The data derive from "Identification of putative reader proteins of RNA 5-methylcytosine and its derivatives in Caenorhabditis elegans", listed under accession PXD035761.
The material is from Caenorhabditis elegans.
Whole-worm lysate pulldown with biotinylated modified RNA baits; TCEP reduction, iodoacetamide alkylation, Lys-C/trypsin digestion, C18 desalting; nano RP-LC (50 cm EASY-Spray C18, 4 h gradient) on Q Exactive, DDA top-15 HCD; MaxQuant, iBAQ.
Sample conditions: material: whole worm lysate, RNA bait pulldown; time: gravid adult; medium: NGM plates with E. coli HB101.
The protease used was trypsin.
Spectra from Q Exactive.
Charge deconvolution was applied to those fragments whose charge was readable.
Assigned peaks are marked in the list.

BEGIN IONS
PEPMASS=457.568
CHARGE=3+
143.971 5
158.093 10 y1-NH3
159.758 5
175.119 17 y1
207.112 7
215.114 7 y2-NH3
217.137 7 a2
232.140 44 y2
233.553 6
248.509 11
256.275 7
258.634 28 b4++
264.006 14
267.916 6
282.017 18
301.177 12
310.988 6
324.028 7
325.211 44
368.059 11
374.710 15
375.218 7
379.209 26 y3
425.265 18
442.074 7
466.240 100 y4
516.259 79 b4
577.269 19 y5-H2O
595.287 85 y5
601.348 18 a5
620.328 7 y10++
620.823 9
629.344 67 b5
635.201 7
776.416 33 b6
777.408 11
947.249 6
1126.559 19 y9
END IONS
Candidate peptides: {"MIRDIFESFGR": 0.99}
Modifications: none
Molecular formula: C61H95N17O17S
Calculated mass: 1369.6813 Da
From protein: RRM domain-containing protein (rbm-39, Q9N368)
Position in protein: 287-297
Species: Caenorhabditis elegans
Stretches of unproven order: R3-D4